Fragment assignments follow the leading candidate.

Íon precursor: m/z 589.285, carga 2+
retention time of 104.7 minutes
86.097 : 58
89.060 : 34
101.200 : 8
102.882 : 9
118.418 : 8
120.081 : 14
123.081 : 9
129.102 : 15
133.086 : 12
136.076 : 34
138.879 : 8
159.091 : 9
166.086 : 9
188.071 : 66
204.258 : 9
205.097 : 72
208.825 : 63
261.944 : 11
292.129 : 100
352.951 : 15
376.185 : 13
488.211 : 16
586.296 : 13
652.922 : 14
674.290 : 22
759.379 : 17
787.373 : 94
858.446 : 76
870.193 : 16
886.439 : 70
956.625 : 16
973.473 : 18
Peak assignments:
292.13	y2
787.37	b6
858.45	a7
205.10	y1
886.44	b7
86.10	Imm-L/I
674.29	b5
973.47	b8
759.38	a6
488.21	b4
159.09	Imm-W
Candidate: TRDDWLVSW
Reliability: high, 99%
Lower-ranked matches: -
Modified residues: none
Molecular formula: C54H76N14O16
Explained intensity: 58%
Cleavages seen: 5 of 8
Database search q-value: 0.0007
Organism: Homo sapiens

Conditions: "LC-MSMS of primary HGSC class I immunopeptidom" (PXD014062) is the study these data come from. In terms of species, the sample is from Homo sapiens. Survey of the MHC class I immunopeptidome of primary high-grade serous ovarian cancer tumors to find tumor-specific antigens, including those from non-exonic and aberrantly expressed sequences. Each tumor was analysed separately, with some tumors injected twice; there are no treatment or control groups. Conditions of this sample: material: ovarian tumor tissue; clinical group: high-grade serous ovarian carcinoma; extract: MHC class I immunoprecipitated peptides (W6/32). Digestion protocol: none (no protease). The instrument used was Q Exactive HF.